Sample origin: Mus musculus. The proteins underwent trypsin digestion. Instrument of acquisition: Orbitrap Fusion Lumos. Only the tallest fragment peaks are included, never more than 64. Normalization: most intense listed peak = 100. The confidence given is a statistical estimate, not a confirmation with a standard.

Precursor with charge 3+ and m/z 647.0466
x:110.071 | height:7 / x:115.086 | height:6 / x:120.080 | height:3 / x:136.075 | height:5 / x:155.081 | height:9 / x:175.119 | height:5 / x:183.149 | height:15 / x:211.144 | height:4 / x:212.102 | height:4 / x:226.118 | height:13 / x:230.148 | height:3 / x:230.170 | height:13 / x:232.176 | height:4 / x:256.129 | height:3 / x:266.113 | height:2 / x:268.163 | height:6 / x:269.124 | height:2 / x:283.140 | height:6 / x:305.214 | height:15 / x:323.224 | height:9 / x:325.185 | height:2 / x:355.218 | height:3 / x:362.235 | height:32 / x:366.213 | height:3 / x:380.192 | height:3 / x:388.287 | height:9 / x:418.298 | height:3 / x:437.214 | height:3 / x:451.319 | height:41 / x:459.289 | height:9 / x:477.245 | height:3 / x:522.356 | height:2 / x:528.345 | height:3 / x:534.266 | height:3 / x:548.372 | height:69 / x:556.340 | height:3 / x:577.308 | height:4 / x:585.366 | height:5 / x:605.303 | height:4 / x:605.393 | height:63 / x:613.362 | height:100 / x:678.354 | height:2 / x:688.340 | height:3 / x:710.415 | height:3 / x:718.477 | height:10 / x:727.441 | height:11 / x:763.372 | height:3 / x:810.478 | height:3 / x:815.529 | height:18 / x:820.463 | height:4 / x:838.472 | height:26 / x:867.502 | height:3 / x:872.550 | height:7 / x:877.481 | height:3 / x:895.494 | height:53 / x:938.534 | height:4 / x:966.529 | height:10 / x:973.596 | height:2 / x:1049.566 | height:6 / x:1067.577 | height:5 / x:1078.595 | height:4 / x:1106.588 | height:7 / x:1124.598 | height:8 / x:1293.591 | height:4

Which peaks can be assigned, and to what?
451.319 y_1, 548.372 y_2, 605.393 y_3, 718.477 y_4, 815.529 y_5, 872.550 y_6, 973.596 y_7, 362.235 b_1, 459.289 b_2, 556.340 b_3, 613.362 b_4, 710.415 b_5, 838.472 b_6, 895.494 b_7, 966.529 b_8, 1067.577 b_9, 1124.598 b_10, 820.463 b_6-H2O, 877.481 b_7-H2O, 1049.566 b_9-H2O, 1106.588 b_10-H2O, 528.345 a_3, 585.366 a_4, 810.478 a_6, 867.502 a_7, 938.534 a_8, 155.081 internal PG, 183.149 internal PL-CO, 211.144 internal PL, 226.118 internal PQ, 256.129 internal TGP, 268.163 internal GPL, 283.140 internal GPQ, 325.185 internal GPLG, 380.192 internal PGPQ, 437.214 internal PGPQG, 477.245 internal PPGPQ, 534.266 internal PPGPQG, 305.214 whole tag

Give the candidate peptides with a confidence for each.
[TMTpro]-GPPGPQGATGPLGPK[TMTpro] (confident, 99%)

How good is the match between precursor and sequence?
The error is -0.2 ppm relative to the theoretical m/z of 647.0467.

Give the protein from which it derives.
Collagen alpha-1(II) chain (Col2a1, P28481), residues 438 to 452.